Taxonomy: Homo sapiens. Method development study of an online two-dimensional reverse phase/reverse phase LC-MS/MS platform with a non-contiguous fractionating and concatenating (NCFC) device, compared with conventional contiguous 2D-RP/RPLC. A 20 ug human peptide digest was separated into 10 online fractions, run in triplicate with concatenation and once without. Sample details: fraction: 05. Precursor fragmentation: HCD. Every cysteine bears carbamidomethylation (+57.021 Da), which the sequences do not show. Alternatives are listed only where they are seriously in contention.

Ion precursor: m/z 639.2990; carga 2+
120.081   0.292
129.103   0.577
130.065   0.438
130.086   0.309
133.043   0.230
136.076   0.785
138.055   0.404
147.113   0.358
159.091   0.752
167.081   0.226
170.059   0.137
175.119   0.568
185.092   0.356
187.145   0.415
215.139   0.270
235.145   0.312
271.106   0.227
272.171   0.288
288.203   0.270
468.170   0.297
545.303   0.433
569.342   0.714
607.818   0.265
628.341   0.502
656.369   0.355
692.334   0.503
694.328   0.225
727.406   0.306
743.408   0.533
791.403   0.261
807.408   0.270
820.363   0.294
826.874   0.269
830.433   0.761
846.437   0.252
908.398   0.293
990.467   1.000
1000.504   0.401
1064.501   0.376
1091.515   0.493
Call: WTCSSSPSLPR (confidence 0.90)
Modified residues: only the fixed ones; Calculated mass: 1276.5870 Da; Bond coverage: 8 of 10; Protein match: Intelectin-1 (ITLN1, Q8WWA0); Residues: 29-39; Taxon: Homo sapiens; Precursor neutral mass: 1276.583 Da
Fragment assignments: 990.467 is y9+; 830.433 is y8+; 159.091 is immonium W; 569.342 is y5+; 175.119 is y1+; 743.408 is y7+; 1091.515 is y10+; 656.369 is y6+; 272.171 is y2+; 133.043 is immonium C(cam)